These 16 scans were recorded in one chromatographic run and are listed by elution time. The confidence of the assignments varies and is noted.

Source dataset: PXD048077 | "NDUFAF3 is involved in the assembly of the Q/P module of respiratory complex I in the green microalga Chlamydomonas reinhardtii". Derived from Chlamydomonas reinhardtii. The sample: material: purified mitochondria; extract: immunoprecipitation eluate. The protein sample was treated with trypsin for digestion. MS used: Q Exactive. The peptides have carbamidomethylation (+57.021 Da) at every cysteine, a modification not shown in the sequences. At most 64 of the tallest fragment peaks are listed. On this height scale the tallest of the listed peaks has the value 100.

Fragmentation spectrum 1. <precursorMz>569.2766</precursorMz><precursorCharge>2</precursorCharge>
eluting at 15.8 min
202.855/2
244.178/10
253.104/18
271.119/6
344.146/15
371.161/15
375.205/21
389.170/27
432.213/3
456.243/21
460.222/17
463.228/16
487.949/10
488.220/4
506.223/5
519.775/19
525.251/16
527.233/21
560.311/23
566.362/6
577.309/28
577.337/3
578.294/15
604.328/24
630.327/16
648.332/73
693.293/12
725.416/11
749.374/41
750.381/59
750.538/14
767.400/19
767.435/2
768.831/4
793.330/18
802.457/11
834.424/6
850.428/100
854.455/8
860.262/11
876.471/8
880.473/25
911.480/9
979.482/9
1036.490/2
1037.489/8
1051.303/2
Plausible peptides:
1. TGETTAFGEPK (0.99)
Mods: none | Matched intensity: 38% | Measured neutral mass: 1136.539 Da
Fragment matches:
b4-H2O: 371.161
b4: 389.170
y5: 577.309
y6-H2O: 630.327
y6: 648.332
y7: 749.374
y8: 850.428
y9: 979.482
y10: 1036.490

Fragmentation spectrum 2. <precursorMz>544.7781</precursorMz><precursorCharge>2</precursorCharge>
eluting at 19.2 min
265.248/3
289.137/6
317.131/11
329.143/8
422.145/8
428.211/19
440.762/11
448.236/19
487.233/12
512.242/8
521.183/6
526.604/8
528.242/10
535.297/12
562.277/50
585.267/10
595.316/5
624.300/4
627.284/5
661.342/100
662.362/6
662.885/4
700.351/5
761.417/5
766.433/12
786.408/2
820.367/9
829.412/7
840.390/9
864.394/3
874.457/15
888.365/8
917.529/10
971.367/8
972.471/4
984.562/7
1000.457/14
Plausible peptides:
1. VDNVVNW(+15.99)AR (0.70)
Measured neutral mass: 1087.542 Da
Fragment matches:
b3: 329.143
b4: 428.211
y3: 448.236
internal-VNW(+15.99)A: 487.233
y4: 562.277
b6-NH3: 624.300
y5: 661.342
y7: 874.457
y8-NH3: 972.471

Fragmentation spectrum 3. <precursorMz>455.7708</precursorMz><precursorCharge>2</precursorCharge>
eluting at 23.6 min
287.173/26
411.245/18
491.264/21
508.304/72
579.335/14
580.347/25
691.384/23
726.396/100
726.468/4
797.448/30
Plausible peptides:
1. LAFAPVHR (0.99)
Mods: none | Matched intensity: 77% | Measured neutral mass: 909.527 Da | Peptide ends: one end was not made by the enzyme
Fragment matches:
y3: 411.245
y4-NH3: 491.264
y4: 508.304
y5: 579.335
y6: 726.396
y7: 797.448

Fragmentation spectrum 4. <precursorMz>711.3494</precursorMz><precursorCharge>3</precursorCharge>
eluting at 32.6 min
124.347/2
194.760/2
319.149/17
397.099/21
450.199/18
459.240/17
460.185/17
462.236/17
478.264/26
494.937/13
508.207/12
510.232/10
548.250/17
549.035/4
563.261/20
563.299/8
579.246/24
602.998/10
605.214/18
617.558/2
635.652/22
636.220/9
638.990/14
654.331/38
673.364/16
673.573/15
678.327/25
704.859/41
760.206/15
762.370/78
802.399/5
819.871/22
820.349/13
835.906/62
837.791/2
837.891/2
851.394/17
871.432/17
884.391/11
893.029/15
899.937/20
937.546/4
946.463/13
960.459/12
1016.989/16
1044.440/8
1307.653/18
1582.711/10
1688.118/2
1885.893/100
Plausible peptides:
1. VFSGAFN(+0.98)TPSSTTAREPYAK (0.90)
Mods: deamidation on N7 | Matched intensity: 52% | Measured neutral mass: 2131.026 Da
Fragment matches:
y8-H2O^2+: 459.240
b5: 462.236
y4: 478.264
y12^2+: 654.331
y19^3+: 678.327
y13^2+: 704.859
y14^2+: 762.370
y15^2+: 835.906
y16^2+: 871.432
y17^2+: 899.937
y19^2+: 1016.989
y12: 1307.653
y18: 1885.893

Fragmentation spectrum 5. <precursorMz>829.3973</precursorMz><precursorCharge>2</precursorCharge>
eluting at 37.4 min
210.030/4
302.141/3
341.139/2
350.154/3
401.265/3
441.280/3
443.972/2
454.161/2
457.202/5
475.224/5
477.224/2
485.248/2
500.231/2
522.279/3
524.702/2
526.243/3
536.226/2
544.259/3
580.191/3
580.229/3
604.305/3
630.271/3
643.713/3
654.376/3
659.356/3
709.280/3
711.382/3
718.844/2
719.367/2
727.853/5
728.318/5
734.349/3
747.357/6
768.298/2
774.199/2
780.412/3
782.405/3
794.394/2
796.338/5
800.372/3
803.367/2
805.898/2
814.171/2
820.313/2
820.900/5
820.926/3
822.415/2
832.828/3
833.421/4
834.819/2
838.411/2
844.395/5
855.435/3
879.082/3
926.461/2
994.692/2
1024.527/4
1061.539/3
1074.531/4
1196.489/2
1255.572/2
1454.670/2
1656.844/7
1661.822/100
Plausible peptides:
1. KAQLDPEELEEATGQ (0.50)
Measured neutral mass: 1656.780 Da
Fragment matches:
b4: 441.280
b13-H2O^2+: 718.844
b13^2+: 727.853
y7: 747.357
b7: 782.405
b9: 1024.527

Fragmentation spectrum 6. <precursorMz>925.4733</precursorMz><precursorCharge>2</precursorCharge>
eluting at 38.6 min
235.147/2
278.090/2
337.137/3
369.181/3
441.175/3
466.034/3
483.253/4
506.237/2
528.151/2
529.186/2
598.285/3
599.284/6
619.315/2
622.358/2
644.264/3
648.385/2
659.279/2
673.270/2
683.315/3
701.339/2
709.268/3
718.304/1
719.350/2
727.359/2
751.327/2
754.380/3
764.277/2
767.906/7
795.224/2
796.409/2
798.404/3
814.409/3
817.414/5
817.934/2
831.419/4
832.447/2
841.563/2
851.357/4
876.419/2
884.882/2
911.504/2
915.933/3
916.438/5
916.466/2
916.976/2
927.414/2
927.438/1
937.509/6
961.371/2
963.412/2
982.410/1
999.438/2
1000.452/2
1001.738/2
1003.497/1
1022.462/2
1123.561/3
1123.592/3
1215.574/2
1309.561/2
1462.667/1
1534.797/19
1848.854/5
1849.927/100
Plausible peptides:
1. TDVPKGEAN(+0.98)SIITSFNR (0.35)
Measured neutral mass: 1848.932 Da
Fragment matches:
y4-NH3: 506.237
b7: 727.359
y14^2+: 767.906
b8: 798.404
parent-H2O^2+: 916.466
parent-H2O^2+ isotope: 916.976
y8: 937.509
b10: 1000.452
y10: 1123.561
y14: 1534.797
parent: 1849.927

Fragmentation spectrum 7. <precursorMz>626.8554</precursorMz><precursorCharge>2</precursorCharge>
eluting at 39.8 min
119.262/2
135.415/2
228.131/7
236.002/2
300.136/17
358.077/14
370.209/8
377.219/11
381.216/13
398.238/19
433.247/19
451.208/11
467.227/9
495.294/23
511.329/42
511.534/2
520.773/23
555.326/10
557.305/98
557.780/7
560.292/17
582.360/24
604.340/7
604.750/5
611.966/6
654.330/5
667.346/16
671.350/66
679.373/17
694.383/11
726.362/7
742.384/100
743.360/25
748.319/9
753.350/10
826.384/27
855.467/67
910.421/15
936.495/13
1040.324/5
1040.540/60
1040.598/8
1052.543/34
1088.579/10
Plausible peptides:
1. ARGTGIN(+0.98)APPGLK (0.30)
Measured neutral mass: 1251.696 Da
Fragment matches:
y5: 511.329
y6: 582.360
b7-NH3: 654.330
b7: 671.350
b8: 742.384
b10: 936.495
b12-H2O: 1088.579

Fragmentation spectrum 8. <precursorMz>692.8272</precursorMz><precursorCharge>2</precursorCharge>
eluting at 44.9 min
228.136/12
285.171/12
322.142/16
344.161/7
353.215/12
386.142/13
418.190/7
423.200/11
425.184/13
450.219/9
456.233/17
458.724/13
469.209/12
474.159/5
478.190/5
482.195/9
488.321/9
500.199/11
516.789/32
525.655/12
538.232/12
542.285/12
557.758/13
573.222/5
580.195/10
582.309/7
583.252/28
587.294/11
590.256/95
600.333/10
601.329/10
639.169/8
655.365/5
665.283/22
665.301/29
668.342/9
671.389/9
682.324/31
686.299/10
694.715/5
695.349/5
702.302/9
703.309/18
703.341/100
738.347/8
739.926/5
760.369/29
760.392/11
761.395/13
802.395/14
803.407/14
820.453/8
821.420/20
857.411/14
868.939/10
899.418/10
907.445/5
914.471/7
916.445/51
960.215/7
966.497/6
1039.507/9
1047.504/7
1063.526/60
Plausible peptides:
1. TGYFNVLNDEGR (0.85)
Mods: none | Matched intensity: 51% | Measured neutral mass: 1383.640 Da | Peptide ends: one end was not made by the enzyme
Fragment matches:
internal-LN: 228.136
b3: 322.142
y3-NH3: 344.161
internal-YFN: 425.184
y8-NH3^2+: 450.219
y8^2+: 458.724
b4: 469.209
y5-NH3: 573.222
b5: 583.252
y5: 590.256
b6-NH3: 665.301
b6: 682.324
y6-NH3: 686.299
y6: 703.341
y7: 802.395
y8-NH3: 899.418
y8: 916.445
y9: 1063.526

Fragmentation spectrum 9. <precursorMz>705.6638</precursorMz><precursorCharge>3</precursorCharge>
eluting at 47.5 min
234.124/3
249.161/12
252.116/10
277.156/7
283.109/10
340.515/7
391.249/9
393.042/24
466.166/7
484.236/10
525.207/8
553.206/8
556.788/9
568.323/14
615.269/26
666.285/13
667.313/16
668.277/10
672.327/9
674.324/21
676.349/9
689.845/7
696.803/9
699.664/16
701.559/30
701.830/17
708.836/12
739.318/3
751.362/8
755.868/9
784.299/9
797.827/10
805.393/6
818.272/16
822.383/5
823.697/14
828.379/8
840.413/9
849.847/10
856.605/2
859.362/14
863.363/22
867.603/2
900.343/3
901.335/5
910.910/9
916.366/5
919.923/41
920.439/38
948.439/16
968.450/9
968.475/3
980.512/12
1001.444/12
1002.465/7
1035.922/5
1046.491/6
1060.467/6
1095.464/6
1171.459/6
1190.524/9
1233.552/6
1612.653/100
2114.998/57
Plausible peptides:
1. LYLLN(+0.98)GNHETMNVMGDHR (0.60)
2. LYLLNGN(+0.98)HETMNVMGDHR (0.20)
Measured neutral mass: 2113.970 Da
Fragment matches under the best match:
a2: 249.161
b2: 277.156
y5: 615.269
parent-H2O^3+: 699.664
y14-H2O^2+: 797.827
y7: 828.379
y15^2+: 863.363
y16-H2O^2+: 910.910
y16^2+: 919.923
y17^2+: 1001.444
y9: 1060.467
y14: 1612.653

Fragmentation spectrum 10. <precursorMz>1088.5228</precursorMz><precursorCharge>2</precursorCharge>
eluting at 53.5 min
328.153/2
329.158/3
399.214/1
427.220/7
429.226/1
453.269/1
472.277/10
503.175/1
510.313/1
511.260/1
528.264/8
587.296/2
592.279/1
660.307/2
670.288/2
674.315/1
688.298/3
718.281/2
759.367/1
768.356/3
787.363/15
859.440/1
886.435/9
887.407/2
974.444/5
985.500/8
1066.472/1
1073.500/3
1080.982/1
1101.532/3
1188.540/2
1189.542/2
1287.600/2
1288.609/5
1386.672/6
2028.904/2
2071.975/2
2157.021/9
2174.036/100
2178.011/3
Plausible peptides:
1. SLRCLVDPCSVASCPAQPR picked at isotope +3 (0.45)
Measured neutral mass: 2175.031 Da (M+3 peak)
Fragment matches:
y10-NH3^2+: 528.264
y8: 886.435
b16^2+: 887.407
y9: 985.500
b9: 1101.532
b10: 1188.540
b10 isotope: 1189.542
b11: 1287.600
b11 isotope: 1288.609

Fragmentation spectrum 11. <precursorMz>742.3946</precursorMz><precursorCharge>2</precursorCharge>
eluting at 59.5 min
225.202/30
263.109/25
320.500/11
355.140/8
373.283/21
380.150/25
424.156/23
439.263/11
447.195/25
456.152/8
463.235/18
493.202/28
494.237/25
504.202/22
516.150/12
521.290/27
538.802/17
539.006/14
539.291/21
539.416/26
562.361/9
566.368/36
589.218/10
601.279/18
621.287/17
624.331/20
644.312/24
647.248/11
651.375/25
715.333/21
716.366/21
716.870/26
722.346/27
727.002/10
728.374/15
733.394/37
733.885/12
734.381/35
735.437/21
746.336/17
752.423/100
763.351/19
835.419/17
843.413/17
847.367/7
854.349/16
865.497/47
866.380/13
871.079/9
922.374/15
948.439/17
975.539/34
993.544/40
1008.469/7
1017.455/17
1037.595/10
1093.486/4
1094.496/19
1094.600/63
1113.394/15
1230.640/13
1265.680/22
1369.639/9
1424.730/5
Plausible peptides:
1. AFGNTQLTDYIIK (0.99)
Mods: none | Matched intensity: 40% | Measured neutral mass: 1482.775 Da | Peptide ends: one end was not made by the enzyme
Fragment matches:
y3: 373.283
y9-H2O^2+: 538.802
y9-NH3^2+: 539.291
b6-H2O: 601.279
y11-H2O^2+: 624.331
y5: 651.375
b7-NH3: 715.333
parent-H2O^2+: 733.394
parent-NH3^2+: 733.885
y6: 752.423
y7: 865.497
b9: 948.439
y8-H2O: 975.539
y8: 993.544
b10-H2O: 1093.486
b10-NH3: 1094.496
y9: 1094.600
y11: 1265.680

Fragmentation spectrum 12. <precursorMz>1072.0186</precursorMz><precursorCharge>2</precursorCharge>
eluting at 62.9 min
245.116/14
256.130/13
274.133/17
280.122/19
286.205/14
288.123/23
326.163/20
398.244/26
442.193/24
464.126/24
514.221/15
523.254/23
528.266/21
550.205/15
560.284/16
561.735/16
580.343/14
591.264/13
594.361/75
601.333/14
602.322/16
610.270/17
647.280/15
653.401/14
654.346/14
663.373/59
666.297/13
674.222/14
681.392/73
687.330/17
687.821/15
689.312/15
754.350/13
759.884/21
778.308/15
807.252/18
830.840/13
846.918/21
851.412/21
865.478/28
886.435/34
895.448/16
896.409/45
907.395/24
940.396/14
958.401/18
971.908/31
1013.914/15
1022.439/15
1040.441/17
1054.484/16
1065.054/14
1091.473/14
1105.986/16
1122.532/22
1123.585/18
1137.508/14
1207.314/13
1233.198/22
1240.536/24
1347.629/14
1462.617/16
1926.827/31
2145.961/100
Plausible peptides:
1. LLGNPVSPSGAEGGGPSGPSAMFG (0.80)
Measured neutral mass: 2142.023 Da
Fragment matches:
internal-PSA: 256.130
b4: 398.244
internal-PSGAE: 442.193
y6-H2O: 591.264
b6: 594.361
a7: 653.401
b7-H2O: 663.373
y7: 666.297
b7: 681.392
b9: 865.478
y10: 907.395
y17: 1462.617

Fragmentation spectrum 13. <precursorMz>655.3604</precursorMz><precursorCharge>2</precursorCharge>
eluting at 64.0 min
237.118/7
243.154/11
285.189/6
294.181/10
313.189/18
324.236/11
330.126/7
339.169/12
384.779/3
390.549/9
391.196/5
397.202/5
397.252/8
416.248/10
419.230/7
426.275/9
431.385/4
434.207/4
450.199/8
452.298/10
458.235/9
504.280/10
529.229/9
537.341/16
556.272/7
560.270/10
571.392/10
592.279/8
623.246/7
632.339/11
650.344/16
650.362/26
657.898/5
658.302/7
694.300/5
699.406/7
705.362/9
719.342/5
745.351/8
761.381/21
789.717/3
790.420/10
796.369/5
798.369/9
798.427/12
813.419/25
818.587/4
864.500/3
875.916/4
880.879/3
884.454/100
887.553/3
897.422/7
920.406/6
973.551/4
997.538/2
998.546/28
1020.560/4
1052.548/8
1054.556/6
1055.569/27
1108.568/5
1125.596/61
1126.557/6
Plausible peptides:
1. ALAGIAYENIFK (0.99)
Mods: none | Matched intensity: 42% | Measured neutral mass: 1308.706 Da | Peptide ends: one end was not made by the enzyme
Fragment matches:
y2: 294.181
b4: 313.189
b5: 426.275
y4-NH3: 504.280
y5-H2O: 632.339
y5: 650.344
y6: 813.419
y7: 884.454
y8: 997.538
b10-H2O: 998.546
y9: 1054.556
y10-NH3: 1108.568
y10: 1125.596

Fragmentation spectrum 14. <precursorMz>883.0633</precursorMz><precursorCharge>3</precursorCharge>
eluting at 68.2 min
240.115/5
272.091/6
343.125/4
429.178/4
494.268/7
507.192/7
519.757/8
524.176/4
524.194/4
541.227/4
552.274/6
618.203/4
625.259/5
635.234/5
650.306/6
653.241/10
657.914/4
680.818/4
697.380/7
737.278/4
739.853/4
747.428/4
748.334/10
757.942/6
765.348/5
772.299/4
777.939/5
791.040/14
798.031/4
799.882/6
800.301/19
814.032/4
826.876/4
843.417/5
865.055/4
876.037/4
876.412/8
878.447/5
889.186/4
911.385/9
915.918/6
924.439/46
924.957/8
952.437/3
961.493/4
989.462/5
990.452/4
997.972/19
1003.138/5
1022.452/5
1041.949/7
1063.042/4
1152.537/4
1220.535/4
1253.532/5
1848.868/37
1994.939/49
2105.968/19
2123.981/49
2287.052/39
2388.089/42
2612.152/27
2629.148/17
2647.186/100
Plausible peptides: unassigned
Measured neutral mass: 2646.168 Da

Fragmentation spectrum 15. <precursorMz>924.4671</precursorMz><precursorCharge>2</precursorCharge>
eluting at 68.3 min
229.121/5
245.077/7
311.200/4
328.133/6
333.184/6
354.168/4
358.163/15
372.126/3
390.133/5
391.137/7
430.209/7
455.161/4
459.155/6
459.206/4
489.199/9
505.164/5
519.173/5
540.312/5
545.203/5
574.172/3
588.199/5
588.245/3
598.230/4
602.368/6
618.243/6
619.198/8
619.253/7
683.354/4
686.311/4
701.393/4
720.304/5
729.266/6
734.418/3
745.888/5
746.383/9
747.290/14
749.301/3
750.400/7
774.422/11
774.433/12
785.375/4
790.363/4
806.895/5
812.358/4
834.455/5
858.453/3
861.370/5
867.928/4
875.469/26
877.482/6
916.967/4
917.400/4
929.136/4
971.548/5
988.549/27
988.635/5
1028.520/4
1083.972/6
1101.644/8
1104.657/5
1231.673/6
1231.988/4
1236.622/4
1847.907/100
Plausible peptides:
1. LDEMEELLTGN(+0.98)RIWK (0.95)
Mods: deamidation on N11 | Matched intensity: 32% | Measured neutral mass: 1846.920 Da
Fragment matches:
b2: 229.121
b3: 358.163
internal-EME: 390.133
b4: 489.199
internal-EMEE: 519.173
y4: 602.368
b5: 618.243
b6-H2O: 729.266
y12^2+: 745.888
b6: 747.290
y6: 774.422
y7-NH3: 858.453
y14^2+: 867.928
y7: 875.469
y8-NH3: 971.548
y8: 988.549
y9: 1101.644

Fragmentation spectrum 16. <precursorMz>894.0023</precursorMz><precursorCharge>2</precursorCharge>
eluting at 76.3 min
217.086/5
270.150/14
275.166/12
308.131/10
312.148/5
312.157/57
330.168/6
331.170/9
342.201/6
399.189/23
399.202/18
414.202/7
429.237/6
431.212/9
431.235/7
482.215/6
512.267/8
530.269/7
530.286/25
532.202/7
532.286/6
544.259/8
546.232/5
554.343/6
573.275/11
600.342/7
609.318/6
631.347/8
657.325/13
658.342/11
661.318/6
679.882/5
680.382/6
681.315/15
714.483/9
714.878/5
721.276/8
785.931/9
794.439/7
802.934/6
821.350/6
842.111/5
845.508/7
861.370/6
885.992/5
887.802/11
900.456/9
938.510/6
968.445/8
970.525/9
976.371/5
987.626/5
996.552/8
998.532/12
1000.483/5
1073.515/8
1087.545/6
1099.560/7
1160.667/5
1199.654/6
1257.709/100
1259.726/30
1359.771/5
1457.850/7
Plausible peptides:
1. ISEVTPDSLMLLEVLK (0.80)
Measured neutral mass: 1785.990 Da
Fragment matches:
b3-H2O: 312.157
b3: 330.168
b4: 429.237
b5-H2O: 512.267
b5: 530.286
b6-H2O: 609.318
y12^2+: 679.882
y12^2+ isotope: 680.382
y6: 714.483
y7: 845.508
b10: 1073.515
y10: 1160.667
y11: 1257.709
y13: 1457.850